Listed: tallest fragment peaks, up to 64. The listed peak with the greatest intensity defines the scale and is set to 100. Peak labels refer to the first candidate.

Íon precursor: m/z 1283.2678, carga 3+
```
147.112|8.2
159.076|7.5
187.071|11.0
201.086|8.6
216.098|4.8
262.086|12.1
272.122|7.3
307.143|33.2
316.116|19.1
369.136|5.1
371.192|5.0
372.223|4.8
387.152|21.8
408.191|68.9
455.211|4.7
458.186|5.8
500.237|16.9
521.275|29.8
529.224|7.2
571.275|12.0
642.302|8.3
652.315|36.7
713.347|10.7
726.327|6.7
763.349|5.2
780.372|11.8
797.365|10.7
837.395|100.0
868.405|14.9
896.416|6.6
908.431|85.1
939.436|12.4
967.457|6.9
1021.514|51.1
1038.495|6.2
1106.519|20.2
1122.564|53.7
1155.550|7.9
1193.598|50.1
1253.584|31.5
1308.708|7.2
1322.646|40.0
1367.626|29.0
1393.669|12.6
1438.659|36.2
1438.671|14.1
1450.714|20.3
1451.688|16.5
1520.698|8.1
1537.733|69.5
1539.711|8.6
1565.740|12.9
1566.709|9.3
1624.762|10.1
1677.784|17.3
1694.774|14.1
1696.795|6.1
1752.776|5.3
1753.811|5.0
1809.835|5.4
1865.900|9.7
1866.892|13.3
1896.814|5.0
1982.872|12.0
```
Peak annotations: [(147.112, "y1+"), (159.076, "a2+"), (187.071, "b2+"), (201.086, "int. AE"), (216.098, "int. SAG"), (262.086, "int. TC(+57.02)"), (272.122, "int. AEA"), (307.143, "y2+"), (316.116, "b3+"), (369.136, "b4-H2O+"), (387.152, "b4+"), (408.191, "y3+"), (500.237, "b5+"), (521.275, "y4+"), (571.275, "b6+"), (642.302, "b7+"), (652.315, "y5+"), (713.347, "b8+"), (763.349, "y6-NH3+"), (780.372, "y6+"), (837.395, "y7+"), (868.405, "b18-NH3++"), (908.431, "y8+"), (939.436, "y18-H2O++"), (1021.514, "y9+"), (1106.519, "b11+"), (1122.564, "y10+"), (1193.598, "y11+"), (1253.584, "b12+"), (1322.646, "y12+"), (1367.626, "b13+"), (1393.669, "y13+"), (1438.671, "b14+"), (1450.714, "y14+"), (1520.698, "b15-NH3+"), (1537.733, "b15+"), (1565.740, "y15+"), (1624.762, "b16+"), (1677.784, "b17-H2O+"), (1694.774, "y16+"), (1865.900, "b19+"), (1866.892, "y37++"), (1982.872, "y19+")]
Possible identities:
  DAEALAAAQQHFNAVSAGLSSNEDGAEATLAGQMITC(+57.02)K - near certain, 99%
PTMs: carbamidomethylation on C37; Molecular formula: C159H255N47O60S2; Precursor error: +0.7 ppm; Cleavages seen: 31 of 37; Source protein: Structural maintenance of chromosomes protein (Smc2, A0A9J7JAN7); Residues: 369-406; Organism: Cricetulus griseus; Precursor neutral mass: 3846.782 Da; Residues the ladder does not order: Q9-H11, A17-L19, S20-N22

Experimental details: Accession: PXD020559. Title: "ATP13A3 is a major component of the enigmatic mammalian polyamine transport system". The sample was sourced from Cricetulus griseus. The sample: strain: CHO cells; material: cells; extract: membrane fraction. The proteins had been digested by trypsin. The experiment used Q Exactive HF as its mass spectrometer. Processing: isotope clusters collapsed and converted to charge 1; other peaks left as measured.